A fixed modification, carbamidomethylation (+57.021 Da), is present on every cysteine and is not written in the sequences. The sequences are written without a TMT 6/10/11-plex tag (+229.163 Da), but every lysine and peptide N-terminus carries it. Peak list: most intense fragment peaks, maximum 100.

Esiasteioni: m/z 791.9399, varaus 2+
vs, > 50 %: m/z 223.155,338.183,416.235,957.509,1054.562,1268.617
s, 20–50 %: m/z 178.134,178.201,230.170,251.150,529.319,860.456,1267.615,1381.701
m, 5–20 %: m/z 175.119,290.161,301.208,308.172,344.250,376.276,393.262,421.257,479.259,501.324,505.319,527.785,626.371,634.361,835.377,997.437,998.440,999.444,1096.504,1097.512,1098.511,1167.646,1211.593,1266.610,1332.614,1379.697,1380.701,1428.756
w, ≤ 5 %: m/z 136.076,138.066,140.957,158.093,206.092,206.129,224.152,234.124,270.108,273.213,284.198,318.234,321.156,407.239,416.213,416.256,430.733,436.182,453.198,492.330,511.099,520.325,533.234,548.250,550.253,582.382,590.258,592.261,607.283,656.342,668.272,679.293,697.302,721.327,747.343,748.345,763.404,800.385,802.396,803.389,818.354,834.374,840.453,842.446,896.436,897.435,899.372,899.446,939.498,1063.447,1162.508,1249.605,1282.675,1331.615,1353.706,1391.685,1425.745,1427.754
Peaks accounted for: y1 376.276, y2 505.319, y3 634.361, y4 763.404, y5 860.456, y5^2 430.733, y6 957.509, y6^2 479.259, y7 1054.562, y7^2 527.785, y8 1167.646, y9 1282.675, b1 301.208, b2 416.235, b3 529.319, b4 626.371, y5-H2O 842.446, y6-H2O 939.498, a1 273.213, a3 501.324, internal PPEE 453.198, internal PPPEE 550.253, internal PPPEEE 679.293, cleaved tag 230.170
Possible peptides:
- ADLPPPEEEK (0.99)
Calculated monoisotopic mass: 1581.8656 Da | Precursor mass error: -0.2 ppm | Matched intensity: 39% | Bonds covered: 9 of 9 | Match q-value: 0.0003 | Species: Mus musculus | Measured neutral mass: 1581.865 Da | Residues the ladder does not order: none

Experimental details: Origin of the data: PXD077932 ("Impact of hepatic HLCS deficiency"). The biological material was derived from Mus musculus. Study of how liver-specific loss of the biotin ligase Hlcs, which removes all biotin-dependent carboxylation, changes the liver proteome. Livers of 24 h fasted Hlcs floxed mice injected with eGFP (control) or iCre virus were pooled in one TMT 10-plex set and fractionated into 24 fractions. Experimental condition: run type: fraction series; material: liver; genotype: Hlcs floxed; time: 24 h fasted; tmt mix: eGFP-injected control and iCre-injected Hlcs liver knockout; fraction: 12. The enzyme used for digestion was trypsin. Which instrument and fragmentation? Orbitrap Fusion Lumos and HCD.